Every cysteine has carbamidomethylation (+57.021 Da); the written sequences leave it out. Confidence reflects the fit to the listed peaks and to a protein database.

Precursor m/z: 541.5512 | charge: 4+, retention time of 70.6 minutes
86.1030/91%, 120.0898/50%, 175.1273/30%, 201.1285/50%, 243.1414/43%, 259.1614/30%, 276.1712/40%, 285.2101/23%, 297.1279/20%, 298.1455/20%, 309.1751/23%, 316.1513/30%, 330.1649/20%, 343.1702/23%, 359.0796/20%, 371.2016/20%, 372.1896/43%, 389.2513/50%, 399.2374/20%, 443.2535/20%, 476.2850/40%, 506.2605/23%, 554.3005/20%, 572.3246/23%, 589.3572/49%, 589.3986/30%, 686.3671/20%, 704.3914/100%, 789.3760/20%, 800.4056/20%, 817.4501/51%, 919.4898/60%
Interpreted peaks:
y2 +TR 276.17
y3 +I 389.25
y4 +S 476.29
y5 +L 589.36
y6 +D 704.39
b2 +KN 243.14
b3 +E 372.19
b8 919.49
b5-H2O 554.30
b7-NH3 789.38
DLS internal 316.15
EVT internal 330.16
Candidate peptides:
  KNEVTSFIEQGLLDLSITR 90%
PTMs: none
Formula: C95H159N25O32
Theoretical neutral mass: 2162.1583 Da
Error: +8.0 ppm
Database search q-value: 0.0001
Protein's organism: Helicobacter pylori
Neutral mass: 2162.176 Da

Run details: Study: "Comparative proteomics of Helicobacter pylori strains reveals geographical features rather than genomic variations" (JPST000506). Sample conditions: organism: Helicobacter pylori. Enzyme used for proteolysis: trypsin.